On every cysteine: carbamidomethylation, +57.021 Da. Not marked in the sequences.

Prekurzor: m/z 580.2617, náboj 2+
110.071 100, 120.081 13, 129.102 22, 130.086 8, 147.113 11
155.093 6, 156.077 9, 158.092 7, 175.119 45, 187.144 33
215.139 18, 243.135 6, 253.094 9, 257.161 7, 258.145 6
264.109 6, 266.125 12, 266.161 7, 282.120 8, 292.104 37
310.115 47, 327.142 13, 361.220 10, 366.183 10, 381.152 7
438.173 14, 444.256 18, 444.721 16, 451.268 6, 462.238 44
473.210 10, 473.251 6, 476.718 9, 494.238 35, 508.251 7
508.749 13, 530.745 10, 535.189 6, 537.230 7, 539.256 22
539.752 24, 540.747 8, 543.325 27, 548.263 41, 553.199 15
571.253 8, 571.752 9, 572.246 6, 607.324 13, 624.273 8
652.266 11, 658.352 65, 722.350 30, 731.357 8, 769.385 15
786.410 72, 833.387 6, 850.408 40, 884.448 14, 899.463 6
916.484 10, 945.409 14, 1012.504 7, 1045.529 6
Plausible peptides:
1. GDHQDVM(+15.99)SVR, 99%
Mods: oxidation on M7 | Formula: C45H74N16O18S | Monoisotopic mass: 1158.5088 Da | Share of listed intensity explained: 65% | Cleavages seen: 7 of 9 | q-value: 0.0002 | Protein: Pyruvate:ferredoxin oxidoreductase (nifJ, A0A857DFJ8) | Protein positions: 124-133 | Neutral mass: 1158.509 Da | Peptide ends: one end was not made by the enzyme | Residues the ladder does not order: G1-D2, S8-V9
Peak annotations:
110.071 immonium H
158.092 y1-17
175.119 y1
257.161 y2-17
282.120 a3
292.104 b3-18
310.115 b3
361.220 y3
381.152 int(DHQ)
438.173 b4
444.256 y4-64
462.238 y8-64(2+)
494.238 y8(2+)
508.251 y4
535.189 b5-18
543.325 y5-64
548.263 precursor-64(2+)
553.199 b5
571.253 precursor-18(2+)
571.752 precursor-17(2+)
607.324 y5
624.273 a6
652.266 b6
658.352 y6-64
722.350 y6
786.410 y7-64
833.387 y7-17
850.408 y7

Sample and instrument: Enzyme used for proteolysis: trypsin. Instrument and fragmentation method: Orbitrap Exploris 480, HCD.